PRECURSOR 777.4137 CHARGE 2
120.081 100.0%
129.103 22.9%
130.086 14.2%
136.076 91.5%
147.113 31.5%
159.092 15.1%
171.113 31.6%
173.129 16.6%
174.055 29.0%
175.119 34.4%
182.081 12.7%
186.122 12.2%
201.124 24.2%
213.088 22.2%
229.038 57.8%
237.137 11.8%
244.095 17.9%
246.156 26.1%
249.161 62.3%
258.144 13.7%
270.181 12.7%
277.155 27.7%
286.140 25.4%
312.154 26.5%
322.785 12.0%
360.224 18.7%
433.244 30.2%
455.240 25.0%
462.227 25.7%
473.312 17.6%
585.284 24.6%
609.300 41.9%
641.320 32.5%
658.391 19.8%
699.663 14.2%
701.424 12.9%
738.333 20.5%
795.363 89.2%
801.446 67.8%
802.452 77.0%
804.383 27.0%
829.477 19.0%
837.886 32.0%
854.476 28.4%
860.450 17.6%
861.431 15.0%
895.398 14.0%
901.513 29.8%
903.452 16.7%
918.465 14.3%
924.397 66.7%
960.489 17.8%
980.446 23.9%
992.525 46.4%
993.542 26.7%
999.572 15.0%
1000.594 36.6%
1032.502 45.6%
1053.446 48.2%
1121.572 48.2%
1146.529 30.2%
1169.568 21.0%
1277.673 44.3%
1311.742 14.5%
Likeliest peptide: YLK(+27.99)EYQDLLNVK
Match confidence: 75%
Neutral mass: 1552.813 Da
Marked peaks:
136.076: imm(Y)
249.161: a2
1277.673: y10
147.113: y1
433.244: b3
277.155: b2
129.103: y1-H2O
829.477: y7
360.224: y3
473.312: y4
130.086: y1-NH3
701.424: y6

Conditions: Sample: Homo sapiens. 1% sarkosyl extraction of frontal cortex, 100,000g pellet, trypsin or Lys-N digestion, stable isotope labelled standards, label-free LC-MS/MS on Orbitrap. Recorded for this sample: material: frontal cortex; clinical group: Alzheimer's disease. The digestion used trypsin. The mass spectrometer used was Orbitrap Eclipse, with HCD as the fragmentation method.